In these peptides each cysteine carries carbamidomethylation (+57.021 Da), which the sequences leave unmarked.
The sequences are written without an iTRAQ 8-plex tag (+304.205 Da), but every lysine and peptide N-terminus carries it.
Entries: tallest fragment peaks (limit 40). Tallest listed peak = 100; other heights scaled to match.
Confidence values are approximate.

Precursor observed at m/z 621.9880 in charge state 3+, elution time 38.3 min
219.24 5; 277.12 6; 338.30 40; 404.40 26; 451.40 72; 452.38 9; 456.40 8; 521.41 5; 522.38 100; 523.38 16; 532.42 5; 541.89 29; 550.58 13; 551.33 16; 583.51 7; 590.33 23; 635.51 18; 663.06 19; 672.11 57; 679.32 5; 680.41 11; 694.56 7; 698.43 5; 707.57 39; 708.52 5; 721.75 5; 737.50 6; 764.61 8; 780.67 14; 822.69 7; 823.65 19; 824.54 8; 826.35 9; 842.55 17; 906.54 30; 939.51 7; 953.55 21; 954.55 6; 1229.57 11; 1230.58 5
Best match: VM[Oxidation]EGSEM[Oxidation]ELAK
Estimated probability: 90%
Could also be: none close
Modifications: oxidation on M2 and oxidation on M7
Chemical formula: C64[13C]14H134N18[15N]2O27S2
Monoisotopic mass: 1862.9579 Da
Precursor error: -8.4 ppm
Explained intensity: 64%
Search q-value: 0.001
Protein: Nuclear mitotic apparatus protein 1 (Numa1, F1LW91)
Neutral mass: 1862.942 Da
Marked peaks:
y1 +K: 451.40
y2 +A: 522.38
y3 +L: 635.51
y4 +E: 764.61
y5^2+ +M[Oxidation]: 456.40
b1 +V: 404.40
b3 +M[Oxidation]E: 680.41
b4 +G: 737.50
b6 +SE: 953.55
b7^2+ +M[Oxidation]: 550.58
b8 +E: 1229.57
b9^2+ +L: 672.11
b10^2+ +A: 707.57
b7-H2O^2+: 541.89
b9-H2O^2+: 663.06
b10-H2O^2+: 698.43
y1 M+1: 452.38
b6 M+1: 954.55
b8 M+1: 1230.58

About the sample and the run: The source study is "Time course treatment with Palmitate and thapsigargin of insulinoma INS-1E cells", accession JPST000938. Species of origin: Rattus rattus. Sample details: material: INS-1E insulinoma cells; strain: INS-1E. The peptides come from proteins digested with trypsin. Fragmentation was carried out by CID, with LTQ Orbitrap Velos as the instrument. MS2 resolution: low (0.5 m/z tolerance).